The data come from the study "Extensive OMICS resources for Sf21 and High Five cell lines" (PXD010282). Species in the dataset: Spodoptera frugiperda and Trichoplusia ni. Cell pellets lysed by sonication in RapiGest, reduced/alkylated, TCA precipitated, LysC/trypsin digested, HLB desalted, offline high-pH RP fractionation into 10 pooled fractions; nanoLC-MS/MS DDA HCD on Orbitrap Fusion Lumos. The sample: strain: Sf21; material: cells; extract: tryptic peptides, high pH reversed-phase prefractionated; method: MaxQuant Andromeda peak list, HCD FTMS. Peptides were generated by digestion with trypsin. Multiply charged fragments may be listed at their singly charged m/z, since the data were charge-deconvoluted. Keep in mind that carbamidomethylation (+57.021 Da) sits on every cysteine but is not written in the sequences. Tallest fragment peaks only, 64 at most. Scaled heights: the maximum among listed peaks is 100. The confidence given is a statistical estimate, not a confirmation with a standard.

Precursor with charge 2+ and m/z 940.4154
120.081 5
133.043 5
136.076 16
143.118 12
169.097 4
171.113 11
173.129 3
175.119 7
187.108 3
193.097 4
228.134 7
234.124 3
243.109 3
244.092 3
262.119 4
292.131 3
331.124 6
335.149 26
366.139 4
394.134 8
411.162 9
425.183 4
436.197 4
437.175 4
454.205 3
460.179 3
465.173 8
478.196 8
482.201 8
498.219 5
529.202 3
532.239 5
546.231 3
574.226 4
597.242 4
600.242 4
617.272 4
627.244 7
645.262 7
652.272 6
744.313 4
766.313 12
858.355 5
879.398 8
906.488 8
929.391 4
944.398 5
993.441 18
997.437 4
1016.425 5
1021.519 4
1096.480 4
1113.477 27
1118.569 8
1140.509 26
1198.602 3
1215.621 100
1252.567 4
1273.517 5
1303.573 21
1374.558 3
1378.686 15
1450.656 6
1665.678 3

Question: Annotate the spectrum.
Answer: 175.119 is y1 +R | 436.197 is y3 +CT | 652.272 is y5 +SE | 766.313 is y6 +N | 879.398 is y7 +L | 993.441 is y8 +N | 1140.509 is y9 +F | 1303.573 is y10 +Y | 187.108 is b2 +VS | 169.097 is b2-H2O | 331.124 is SEN internal | 425.183 is NFY internal | 478.196 is SENF internal | 120.081 is immonium F | 133.043 is immonium C(cam) | 136.076 is immonium Y

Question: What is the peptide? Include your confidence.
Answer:
1. VSENFYFNLNSECTR | 99%

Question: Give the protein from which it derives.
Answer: Dedicator of cytokinesis protein 7 isoform X1 (LOC118273235, A0A9R0EWG3, Spodoptera frugiperda), residues 291 to 305 (other genes whose proteins hold it: 2).

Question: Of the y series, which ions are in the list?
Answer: y1, y3, y5, y6, y7, y8, y9 and y10.